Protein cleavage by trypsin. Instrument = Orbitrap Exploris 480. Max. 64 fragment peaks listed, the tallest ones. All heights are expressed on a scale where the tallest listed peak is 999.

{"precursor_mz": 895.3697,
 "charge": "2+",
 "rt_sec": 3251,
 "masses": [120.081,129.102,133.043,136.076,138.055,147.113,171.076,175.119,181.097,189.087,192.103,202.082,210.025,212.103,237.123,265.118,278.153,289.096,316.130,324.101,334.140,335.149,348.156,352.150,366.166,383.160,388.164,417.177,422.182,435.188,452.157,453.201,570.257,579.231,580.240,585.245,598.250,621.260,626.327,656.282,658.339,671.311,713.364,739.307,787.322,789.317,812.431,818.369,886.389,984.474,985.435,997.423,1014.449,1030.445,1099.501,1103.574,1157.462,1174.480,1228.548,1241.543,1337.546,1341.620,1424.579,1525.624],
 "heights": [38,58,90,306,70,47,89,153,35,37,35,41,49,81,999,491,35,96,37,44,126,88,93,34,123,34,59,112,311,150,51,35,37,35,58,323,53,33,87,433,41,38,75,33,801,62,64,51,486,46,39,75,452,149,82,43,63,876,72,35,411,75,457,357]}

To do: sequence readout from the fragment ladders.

In neutral form, the 2+ precursor at m/z 895.3697 has a mass of 1788.725 Da.

The y ions, taken from the C-terminus, build up from water plus a proton (19.018):
y1 175.119: +156.101 = R
y2 335.149: +160.030 = C(+57.02)
y3 422.182: +87.033 = S
y4 585.245: +163.063 = Y
y5 656.282: +71.037 = A
y6 787.322: +131.040 = M
y7 886.389: +99.067 = V
y8 1014.449: +128.060 = Q
y9 1174.480: +160.031 = C(+57.02)
y10 1337.546: +163.066 = Y
y11 1424.579: +87.033 = S
y12 1525.624: +101.045 = T
Mass difference, last y ion to MH+: 264.11 = a gap that could be T + Y

b ladder as read from the N-terminus, with a proton (1.007) as the base:
b2 265.118: +264.111 = a gap that could be T + Y
b3 366.166: +101.048 = T
b4 453.201: +87.035 = S

From these steps alone: [gap 264.111]TSYC(cam)QVMAYSC(cam)R.

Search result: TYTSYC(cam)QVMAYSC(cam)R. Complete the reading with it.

264.111 Da is TY, whose residues add up to 264.111.
Total: 1788.727 Da calculated, 1788.725 Da from the precursor.

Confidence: 99%
Marked peaks: 133.043: imm(C(cam)); 136.076: imm(Y); 171.076: int(TS-H2O); 175.119: y1; 189.087: int(TS); 237.123: a2; 265.118: b2; 289.096: int(C(cam)Q); 324.101: int(YC(cam)); 334.140: int(YTS-H2O); 335.149: y2; 348.156: b3-H2O; 352.150: int(YTS); 366.166: b3; 388.164: int(C(cam)QV); 422.182: y3; 435.188: b4-H2O; 452.157: int(YC(cam)Q); 453.201: b4; 579.231: y9-NH3^2; 585.245: y4; 598.250: b5-H2O; 656.282: y5; 787.322: y6; 886.389: y7; 997.423: y8-NH3; 1014.449: y8; 1157.462: y9-NH3; 1174.480: y9; 1337.546: y10; 1424.579: y11; 1525.624: y12